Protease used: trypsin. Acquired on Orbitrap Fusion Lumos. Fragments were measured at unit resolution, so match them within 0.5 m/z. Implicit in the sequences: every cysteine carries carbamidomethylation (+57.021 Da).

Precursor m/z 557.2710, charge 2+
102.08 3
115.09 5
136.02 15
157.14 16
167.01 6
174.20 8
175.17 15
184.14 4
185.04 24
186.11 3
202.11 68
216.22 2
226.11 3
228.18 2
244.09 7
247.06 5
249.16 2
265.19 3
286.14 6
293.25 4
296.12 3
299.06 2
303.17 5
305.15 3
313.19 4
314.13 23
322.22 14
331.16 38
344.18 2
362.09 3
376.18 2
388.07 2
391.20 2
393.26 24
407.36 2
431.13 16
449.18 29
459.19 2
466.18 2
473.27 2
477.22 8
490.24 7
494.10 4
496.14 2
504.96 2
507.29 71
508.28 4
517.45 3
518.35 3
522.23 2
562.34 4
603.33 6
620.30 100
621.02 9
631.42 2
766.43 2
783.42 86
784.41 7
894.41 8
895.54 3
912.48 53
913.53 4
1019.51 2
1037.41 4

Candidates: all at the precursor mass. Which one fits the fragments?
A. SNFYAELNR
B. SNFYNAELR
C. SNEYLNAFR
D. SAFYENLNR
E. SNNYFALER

SNEYLNAFR, choice C. Matched fragment ions of the b and y series: 3 for A, 3 for B, 10 for C, 1 for D and 3 for E.

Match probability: 99%
Fragment annotation:
136.02 imm(Y)
157.14 y1-H2O
174.20 a2
175.17 y1
184.14 b2-H2O
185.04 b2-NH3
202.11 b2
303.17 a3
305.15 y2-NH3
313.19 b3-H2O
314.13 b3-NH3
322.22 y2
331.16 b3
376.18 y3-NH3
393.26 y3
466.18 a4
477.22 b4-NH3
490.24 y4-NH3
494.10 b4
507.29 y4
508.28 y4 M+1
603.33 y5-NH3
620.30 y5
766.43 y6-NH3
783.42 y6
784.41 y6 M+1
894.41 y7-H2O
912.48 y7
913.53 y7 M+1